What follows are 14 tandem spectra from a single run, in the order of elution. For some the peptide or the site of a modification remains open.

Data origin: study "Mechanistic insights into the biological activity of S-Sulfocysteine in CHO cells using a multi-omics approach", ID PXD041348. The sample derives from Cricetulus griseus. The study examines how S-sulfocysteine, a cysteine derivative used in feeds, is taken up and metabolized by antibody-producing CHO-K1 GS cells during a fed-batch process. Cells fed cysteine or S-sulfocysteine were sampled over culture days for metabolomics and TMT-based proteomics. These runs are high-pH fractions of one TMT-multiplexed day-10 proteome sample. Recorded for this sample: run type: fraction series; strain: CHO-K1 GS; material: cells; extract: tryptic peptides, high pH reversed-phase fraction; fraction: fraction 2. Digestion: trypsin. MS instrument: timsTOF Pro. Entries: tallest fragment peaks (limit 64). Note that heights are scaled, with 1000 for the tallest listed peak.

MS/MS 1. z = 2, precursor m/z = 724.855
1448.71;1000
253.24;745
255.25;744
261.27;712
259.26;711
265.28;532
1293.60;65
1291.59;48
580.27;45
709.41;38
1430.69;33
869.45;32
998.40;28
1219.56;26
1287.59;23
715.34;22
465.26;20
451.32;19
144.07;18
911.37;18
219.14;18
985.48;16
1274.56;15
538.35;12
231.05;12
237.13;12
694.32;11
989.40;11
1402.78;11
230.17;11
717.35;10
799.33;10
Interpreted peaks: 451.32 (y1), 538.35 (y2), 709.41 (y4), 869.45 (y5), 580.27 (b2), 911.37 (b5), 998.40 (b6), 1448.71 (precursor)
Leading candidate: [+304.2071]-C[+57.0215]DC[+57.0215]GNSK[+304.2071]
Reliability: fairly confident, 90%
Modifications: a TMTpro tag on the N-terminus, carbamidomethylation on C1, carbamidomethylation on C3 and a TMTpro tag on K7; Bonds covered: 4 of 6; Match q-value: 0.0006; Observed mass: 1447.695 Da

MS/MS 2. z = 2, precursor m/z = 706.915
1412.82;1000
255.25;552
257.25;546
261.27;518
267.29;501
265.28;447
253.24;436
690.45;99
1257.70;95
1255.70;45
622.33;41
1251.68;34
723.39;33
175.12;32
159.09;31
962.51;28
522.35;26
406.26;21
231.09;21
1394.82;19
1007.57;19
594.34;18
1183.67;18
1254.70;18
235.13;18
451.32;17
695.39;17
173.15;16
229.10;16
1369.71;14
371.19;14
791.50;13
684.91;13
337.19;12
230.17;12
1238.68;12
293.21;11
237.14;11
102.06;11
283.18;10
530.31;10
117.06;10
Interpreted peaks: 451.32 (y1), 522.35 (y2), 690.45 (y4), 791.50 (y5), 1007.57 (y7), 406.26 (b1), 622.33 (b3), 723.39 (b4), 962.51 (b7), 594.34 (a3), 695.39 (a4), 1412.82 (precursor)
Leading candidate: [+304.2071]-TSETPAAK[+304.2071]
Reliability: fairly confident, 90%
Modifications: a TMTpro tag on the N-terminus and a TMTpro tag on K8; Bonds covered: 5 of 7; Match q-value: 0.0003; Observed mass: 1411.815 Da

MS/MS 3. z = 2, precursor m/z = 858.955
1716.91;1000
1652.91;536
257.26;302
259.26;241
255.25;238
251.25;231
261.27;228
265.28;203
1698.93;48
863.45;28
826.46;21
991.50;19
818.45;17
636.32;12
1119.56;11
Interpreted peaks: 636.32 (b3), 863.45 (b5), 991.50 (b7), 1119.56 (b8), 1716.91 (precursor)
Leading candidate: [+304.2071]-ESDLNGAQM[+15.9949]K[+304.2071]
Reliability: fairly confident, 90%
Modifications: a TMTpro tag on the N-terminus, oxidation on M9 and a TMTpro tag on K10; Bonds covered: 4 of 9; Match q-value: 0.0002; Observed mass: 1715.895 Da

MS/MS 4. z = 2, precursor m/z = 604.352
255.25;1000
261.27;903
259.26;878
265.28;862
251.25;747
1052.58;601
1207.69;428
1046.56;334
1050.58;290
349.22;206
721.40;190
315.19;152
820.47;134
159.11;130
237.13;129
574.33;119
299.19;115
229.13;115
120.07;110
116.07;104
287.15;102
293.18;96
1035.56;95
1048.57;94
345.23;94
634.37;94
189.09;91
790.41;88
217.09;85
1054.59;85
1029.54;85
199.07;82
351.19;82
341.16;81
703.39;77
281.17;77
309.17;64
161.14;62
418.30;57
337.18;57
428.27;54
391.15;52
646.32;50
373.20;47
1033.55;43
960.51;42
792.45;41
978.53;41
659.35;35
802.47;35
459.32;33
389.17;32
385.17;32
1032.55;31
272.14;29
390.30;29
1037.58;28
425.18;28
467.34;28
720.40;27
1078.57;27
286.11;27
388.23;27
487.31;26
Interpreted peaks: 388.23 (y3), 574.33 (y5), 790.41 (y7), 418.30 (b1), 634.37 (b3), 721.40 (b4), 820.47 (b5), 272.14 (y2-NH3), 390.30 (a1), 1207.69 (precursor)
Leading candidate: [+304.2071]-LSESVVNR
Reliability: fairly confident, 90%
Modifications: a TMTpro tag on the N-terminus; Bonds covered: 4 of 7; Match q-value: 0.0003; Observed mass: 1206.689 Da

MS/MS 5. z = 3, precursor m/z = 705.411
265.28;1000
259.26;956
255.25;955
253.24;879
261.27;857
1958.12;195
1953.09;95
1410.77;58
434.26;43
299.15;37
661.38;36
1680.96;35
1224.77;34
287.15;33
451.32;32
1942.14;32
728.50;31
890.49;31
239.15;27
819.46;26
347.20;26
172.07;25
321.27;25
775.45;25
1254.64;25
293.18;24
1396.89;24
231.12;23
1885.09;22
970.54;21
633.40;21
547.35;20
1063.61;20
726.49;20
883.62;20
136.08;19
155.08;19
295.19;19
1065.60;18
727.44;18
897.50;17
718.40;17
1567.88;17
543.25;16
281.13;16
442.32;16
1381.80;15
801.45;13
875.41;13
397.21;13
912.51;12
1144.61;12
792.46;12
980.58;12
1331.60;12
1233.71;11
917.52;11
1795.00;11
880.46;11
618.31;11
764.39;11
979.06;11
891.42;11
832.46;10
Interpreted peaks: 451.32 (y1), 883.62 (y2), 442.32 (y2++), 1224.77 (y5), 1567.88 (y9), 1680.96 (y10), 434.26 (b1), 547.35 (b2), 661.38 (b3), 718.40 (b4), 819.46 (b5), 890.49 (b6), 832.46 (b10++), 775.45 (y9-H2O++), 801.45 (b5-H2O), 633.40 (a3)
Leading candidate: [+304.2071]-ELNGTAPEDK[+304.2071]K[+304.2071]
Reliability: fairly confident, 90%
Modifications: a TMTpro tag on the N-terminus, a TMTpro tag on K10 and a TMTpro tag on K11; Bonds covered: 8 of 10; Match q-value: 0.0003; Observed mass: 2113.211 Da

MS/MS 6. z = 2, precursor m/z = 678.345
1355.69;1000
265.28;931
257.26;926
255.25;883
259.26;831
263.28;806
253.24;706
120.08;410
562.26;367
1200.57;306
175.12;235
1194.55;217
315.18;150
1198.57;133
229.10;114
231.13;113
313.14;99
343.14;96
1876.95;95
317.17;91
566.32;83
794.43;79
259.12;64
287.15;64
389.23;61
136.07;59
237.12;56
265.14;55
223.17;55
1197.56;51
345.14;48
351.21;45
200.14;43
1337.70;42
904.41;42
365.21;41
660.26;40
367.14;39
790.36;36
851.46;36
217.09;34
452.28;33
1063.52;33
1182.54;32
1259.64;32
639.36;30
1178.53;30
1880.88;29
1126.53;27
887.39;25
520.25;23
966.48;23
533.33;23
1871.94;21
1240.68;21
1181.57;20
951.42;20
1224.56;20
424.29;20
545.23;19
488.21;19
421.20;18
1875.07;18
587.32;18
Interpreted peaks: 175.12 (y1), 562.26 (y5), 790.36 (y7), 904.41 (y8), 452.28 (b1), 566.32 (b2), 794.43 (b4), 851.46 (b5), 1181.57 (b8), 488.21 (y4-NH3), 545.23 (y5-NH3), 660.26 (y6-NH3), 887.39 (y8-NH3), 424.29 (a1), 1355.69 (precursor), 120.08 (imm(F))
Leading candidate: [+304.2071]-FNIDGNSER
Reliability: fairly confident, 90%
Modifications: a TMTpro tag on the N-terminus; Bonds covered: 5 of 8; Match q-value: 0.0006; Observed mass: 1354.675 Da

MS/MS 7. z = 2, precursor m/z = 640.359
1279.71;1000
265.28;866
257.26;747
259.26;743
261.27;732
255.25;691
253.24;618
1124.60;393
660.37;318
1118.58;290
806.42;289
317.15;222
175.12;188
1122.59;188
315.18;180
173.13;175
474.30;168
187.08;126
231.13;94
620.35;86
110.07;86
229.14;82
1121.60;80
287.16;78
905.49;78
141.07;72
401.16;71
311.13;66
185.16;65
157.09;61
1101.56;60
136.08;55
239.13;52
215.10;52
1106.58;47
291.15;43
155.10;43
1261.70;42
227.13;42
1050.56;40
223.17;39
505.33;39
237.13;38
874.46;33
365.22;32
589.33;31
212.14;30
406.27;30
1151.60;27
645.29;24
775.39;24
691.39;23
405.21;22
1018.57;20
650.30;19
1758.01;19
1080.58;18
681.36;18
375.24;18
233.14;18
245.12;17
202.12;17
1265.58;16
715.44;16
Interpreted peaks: 175.12 (y1), 375.24 (y3), 474.30 (y4), 589.33 (y5), 660.37 (y6), 775.39 (y7), 874.46 (y8), 406.27 (b1), 505.33 (b2), 620.35 (b3), 691.39 (b4), 806.42 (b5), 905.49 (b6), 1018.57 (b7), 245.12 (y2-NH3), 229.14 (y4-NH3++), 1279.71 (precursor)
Leading candidate: [+304.2071]-TVDADVLSR
Reliability: fairly confident, 90%
Modifications: a TMTpro tag on the N-terminus; Bonds covered: 8 of 8; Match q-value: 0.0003; Observed mass: 1278.703 Da

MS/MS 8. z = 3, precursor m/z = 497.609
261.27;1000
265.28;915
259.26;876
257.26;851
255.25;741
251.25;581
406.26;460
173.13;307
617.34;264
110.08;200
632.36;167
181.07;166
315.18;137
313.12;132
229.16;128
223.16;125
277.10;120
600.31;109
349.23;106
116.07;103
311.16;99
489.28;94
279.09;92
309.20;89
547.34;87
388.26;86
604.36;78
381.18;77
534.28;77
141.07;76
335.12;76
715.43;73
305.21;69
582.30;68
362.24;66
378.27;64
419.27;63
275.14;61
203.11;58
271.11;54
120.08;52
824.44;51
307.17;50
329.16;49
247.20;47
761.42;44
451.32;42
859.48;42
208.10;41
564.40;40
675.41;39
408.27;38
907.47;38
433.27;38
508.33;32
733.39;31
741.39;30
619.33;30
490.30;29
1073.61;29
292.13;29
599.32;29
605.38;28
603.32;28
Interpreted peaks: 489.28 (y4), 617.34 (y5), 859.48 (y7), 406.26 (b1), 632.36 (b3), 599.32 (y5-H2O), 600.31 (y5-NH3), 534.28 (y9-H2O++), 378.27 (a1), 604.36 (a3), 305.21 (intact tag)
Leading candidate: [+304.2071]-TPEELQNSLR
Reliability: fairly confident, 90%
Modifications: a TMTpro tag on the N-terminus; Bonds covered: 4 of 9; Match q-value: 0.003; Observed mass: 1489.805 Da

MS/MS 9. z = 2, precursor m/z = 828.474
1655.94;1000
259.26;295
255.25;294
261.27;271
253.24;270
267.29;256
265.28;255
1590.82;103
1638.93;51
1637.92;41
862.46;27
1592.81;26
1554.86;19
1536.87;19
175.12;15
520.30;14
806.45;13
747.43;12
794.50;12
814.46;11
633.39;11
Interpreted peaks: 794.50 (y4), 520.30 (b2), 633.39 (b3), 747.43 (b4), 862.46 (b5), 1655.94 (precursor)
Leading candidate: [+304.2071]-SQLNDLETK[+304.2071]
Reliability: fairly confident, 90%
Modifications: a TMTpro tag on the N-terminus and a TMTpro tag on K9; Bonds covered: 4 of 8; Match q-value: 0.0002; Observed mass: 1654.933 Da

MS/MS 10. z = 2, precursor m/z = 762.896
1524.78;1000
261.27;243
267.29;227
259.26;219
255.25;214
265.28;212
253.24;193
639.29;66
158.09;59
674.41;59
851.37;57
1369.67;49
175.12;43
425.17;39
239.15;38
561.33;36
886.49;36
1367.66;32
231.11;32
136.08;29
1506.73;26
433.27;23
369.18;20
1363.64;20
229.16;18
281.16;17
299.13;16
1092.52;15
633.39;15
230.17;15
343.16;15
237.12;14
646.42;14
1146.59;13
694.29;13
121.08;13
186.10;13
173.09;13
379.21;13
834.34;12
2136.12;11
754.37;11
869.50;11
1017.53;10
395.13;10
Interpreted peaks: 175.12 (y1), 379.21 (y3), 639.29 (y5), 851.37 (y7), 1092.52 (y9), 433.27 (b1), 561.33 (b2), 674.41 (b3), 886.49 (b5), 1017.53 (b6), 1146.59 (b7), 158.09 (y1-NH3), 834.34 (y7-NH3), 646.42 (a3), 754.37 (precursor-NH3++), 1524.78 (precursor)
Leading candidate: [+304.2071]-QQLPDMEFGR
Reliability: fairly confident, 90%
Modifications: a TMTpro tag on the N-terminus; Bonds covered: 7 of 9; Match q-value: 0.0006; Observed mass: 1523.777 Da

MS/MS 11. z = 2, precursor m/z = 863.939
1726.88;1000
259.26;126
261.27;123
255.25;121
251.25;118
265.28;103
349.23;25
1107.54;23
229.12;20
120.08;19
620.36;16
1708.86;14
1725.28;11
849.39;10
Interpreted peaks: 1107.54 (y9), 620.36 (b3), 1726.88 (precursor), 120.08 (imm(F))
Leading candidate: [+304.2071]-SLDLEPC[+57.0215]TGFQR
Reliability: tentative, 60%
Observed mass: 1725.863 Da

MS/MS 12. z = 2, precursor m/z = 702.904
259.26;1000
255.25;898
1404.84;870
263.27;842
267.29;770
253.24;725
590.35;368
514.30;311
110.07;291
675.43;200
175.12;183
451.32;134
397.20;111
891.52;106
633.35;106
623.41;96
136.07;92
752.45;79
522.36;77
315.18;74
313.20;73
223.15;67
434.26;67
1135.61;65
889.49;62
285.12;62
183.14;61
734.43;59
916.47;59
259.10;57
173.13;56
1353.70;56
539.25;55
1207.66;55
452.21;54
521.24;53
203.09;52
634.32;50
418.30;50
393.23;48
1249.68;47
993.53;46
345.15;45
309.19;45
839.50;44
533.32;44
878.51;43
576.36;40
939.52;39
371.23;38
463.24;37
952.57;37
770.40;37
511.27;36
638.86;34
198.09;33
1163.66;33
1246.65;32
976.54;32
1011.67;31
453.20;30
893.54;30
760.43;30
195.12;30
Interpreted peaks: 175.12 (y1), 514.30 (y4), 916.47 (y8), 418.30 (b1), 576.36 (b3), 891.52 (b6)
Leading candidate: [+304.2071]-LASLSDPELR
Reliability: fairly confident, 90%
Modifications: a TMTpro tag on the N-terminus; Bonds covered: 5 of 9; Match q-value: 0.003; Observed mass: 1403.793 Da

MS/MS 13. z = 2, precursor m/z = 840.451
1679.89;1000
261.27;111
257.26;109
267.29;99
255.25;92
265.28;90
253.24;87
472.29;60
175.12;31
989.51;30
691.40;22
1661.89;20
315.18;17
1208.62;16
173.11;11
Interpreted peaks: 175.12 (y1), 472.29 (y4), 989.51 (y9), 691.40 (b4), 1208.62 (b9), 1679.89 (precursor)
Leading candidate: [+304.2071]-SLADMTAVDVPTR
Reliability: fairly confident, 90%
Modifications: a TMTpro tag on the N-terminus; Bonds covered: 3 of 12; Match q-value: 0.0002; Observed mass: 1678.887 Da

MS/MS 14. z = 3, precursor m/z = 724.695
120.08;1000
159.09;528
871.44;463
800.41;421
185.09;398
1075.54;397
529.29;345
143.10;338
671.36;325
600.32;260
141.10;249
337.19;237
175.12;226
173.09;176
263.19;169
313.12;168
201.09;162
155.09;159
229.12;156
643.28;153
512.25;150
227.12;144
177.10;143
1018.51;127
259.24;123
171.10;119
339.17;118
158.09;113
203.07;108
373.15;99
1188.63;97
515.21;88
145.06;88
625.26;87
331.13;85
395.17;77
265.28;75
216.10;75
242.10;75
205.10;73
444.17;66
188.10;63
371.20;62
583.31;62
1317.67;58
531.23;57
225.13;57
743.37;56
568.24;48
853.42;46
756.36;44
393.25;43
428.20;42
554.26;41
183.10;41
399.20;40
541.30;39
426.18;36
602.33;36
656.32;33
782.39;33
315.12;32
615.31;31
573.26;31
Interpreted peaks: 175.12 (y1), 529.29 (y4), 600.32 (y5), 671.36 (y6), 800.41 (y7), 871.44 (y8), 1018.51 (y9), 1075.54 (y10), 1188.63 (y11), 1317.67 (y12), 185.09 (b2), 444.17 (b5), 515.21 (b6), 756.36 (b9), 158.09 (y1-NH3), 512.25 (y4-NH3), 583.31 (y5-NH3), 782.39 (y7-H2O), 853.42 (y8-H2O), 568.24 (b7-H2O), 625.26 (b8-H2O), 145.06 (internal GS), 216.10 (internal AGS), 120.08 (imm(F)), 159.09 (imm(W))
Leading candidate: [+42.0106]-AAGSDAAGLVELGFAEAAPAWR
Reliability: confident, 99%
Modifications: acetylation on the N-terminus; Bonds covered: 14 of 21; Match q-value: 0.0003; Observed mass: 2171.063 Da